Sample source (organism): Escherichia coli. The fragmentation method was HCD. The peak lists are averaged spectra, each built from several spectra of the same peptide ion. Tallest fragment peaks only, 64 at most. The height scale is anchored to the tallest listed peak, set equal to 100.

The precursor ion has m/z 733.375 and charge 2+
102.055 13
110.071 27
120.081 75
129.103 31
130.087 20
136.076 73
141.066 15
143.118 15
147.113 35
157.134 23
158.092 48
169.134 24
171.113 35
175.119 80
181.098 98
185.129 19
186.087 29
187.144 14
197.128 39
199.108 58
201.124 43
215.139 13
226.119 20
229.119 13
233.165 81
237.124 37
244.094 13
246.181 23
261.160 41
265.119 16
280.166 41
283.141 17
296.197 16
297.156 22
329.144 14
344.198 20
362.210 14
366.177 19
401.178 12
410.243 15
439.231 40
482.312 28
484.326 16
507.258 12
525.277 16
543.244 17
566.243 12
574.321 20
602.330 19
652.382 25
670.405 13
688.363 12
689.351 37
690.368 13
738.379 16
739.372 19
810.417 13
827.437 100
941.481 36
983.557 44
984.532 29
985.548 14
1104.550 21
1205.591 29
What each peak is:
  175.119 y1 +R
  602.330 y5
  827.437 y7 +PQ
  941.481 y8 +N
  1104.550 y9 +Y
  1205.591 y10 +T
  261.160 b2 +FI
  362.210 b3 +T
  525.277 b4 +Y
  158.092 y1-NH3
  401.178 y3-NH3
  810.417 y7-NH3
  344.198 b3-H2O
  507.258 b4-H2O
  233.165 a2
  297.156 int(PQA)
  410.243 int(PQAI)
  102.055 E immonium
  120.081 F immonium
  136.076 Y immonium
Proposed peptide: FITYNPQAINER (almost certain)
Mods: none
Chemical formula: C66H100N18O20
Theoretical neutral mass: 1464.7361 Da
Protein's organism: Escherichia coli
Stretches of unproven order: F1-I2, P6-Q7, A8-E11